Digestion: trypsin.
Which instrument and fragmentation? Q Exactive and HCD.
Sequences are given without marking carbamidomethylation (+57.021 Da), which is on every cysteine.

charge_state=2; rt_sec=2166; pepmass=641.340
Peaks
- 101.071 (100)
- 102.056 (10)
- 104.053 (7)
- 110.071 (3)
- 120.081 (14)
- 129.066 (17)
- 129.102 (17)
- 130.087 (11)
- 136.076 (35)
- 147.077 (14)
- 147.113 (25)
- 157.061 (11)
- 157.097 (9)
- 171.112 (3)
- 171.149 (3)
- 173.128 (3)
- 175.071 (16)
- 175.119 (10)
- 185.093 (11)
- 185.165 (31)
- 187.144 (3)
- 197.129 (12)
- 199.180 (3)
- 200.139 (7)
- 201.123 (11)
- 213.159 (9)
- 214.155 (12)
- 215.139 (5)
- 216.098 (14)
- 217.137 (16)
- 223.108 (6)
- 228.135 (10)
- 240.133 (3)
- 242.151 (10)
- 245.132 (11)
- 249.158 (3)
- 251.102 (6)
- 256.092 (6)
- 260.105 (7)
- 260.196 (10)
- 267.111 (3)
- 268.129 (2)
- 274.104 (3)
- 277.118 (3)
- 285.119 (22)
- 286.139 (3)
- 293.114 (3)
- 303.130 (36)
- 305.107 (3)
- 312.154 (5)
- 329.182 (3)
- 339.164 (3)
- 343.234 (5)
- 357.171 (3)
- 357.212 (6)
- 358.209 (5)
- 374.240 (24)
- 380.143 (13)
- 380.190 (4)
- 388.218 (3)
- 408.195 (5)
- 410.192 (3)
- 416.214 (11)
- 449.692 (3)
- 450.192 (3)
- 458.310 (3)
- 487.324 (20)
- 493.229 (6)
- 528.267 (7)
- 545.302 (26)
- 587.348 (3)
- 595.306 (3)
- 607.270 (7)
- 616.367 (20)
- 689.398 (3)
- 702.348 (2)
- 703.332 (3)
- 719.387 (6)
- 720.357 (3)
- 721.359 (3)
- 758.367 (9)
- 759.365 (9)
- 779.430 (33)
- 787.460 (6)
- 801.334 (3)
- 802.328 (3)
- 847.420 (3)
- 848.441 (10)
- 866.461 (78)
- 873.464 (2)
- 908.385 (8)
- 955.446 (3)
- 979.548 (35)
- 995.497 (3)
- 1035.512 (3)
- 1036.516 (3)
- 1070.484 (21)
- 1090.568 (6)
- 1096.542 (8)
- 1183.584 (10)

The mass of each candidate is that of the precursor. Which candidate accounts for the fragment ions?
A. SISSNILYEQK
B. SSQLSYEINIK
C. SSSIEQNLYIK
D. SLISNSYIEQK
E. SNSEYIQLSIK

Answer: B, SSQLSYEINIK. Matched b and y ions stand at 2 for A, 11 for B, 3 for C, 2 for D and 2 for E.

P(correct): 99%
Assigned peaks: 101.071 -> Imm-Q | 102.056 -> Imm-E | 129.102 -> y1-H2O+ | 130.087 -> y1-NH3+ | 136.076 -> Imm-Y | 147.077 -> a2+ | 147.113 -> y1+ | 157.061 -> b2-H2O+ | 173.128 -> LS-CO internal | 175.071 -> b2+ | 200.139 -> IN-CO internal | 201.123 -> LS internal | 214.155 -> QL-CO internal | 216.098 -> SQ internal | 223.108 -> SY-CO internal | 228.135 -> IN internal | 242.151 -> QL internal | 251.102 -> SY internal | 260.196 -> y2+ | 285.119 -> b3-H2O+ | 293.114 -> YE internal | 303.130 -> b3+ | 329.182 -> SQL internal | 357.212 -> y3-NH3+ | 374.240 -> y3+ | 380.143 -> SYE internal | 388.218 -> a4+ | 416.214 -> b4+ | 487.324 -> y4+ | 493.229 -> LSYE internal | 545.302 -> y9-H2O++ | 616.367 -> y5+ | 779.430 -> y6+ | 866.461 -> y7+ | 979.548 -> y8+ | 1090.568 -> y9-NH3+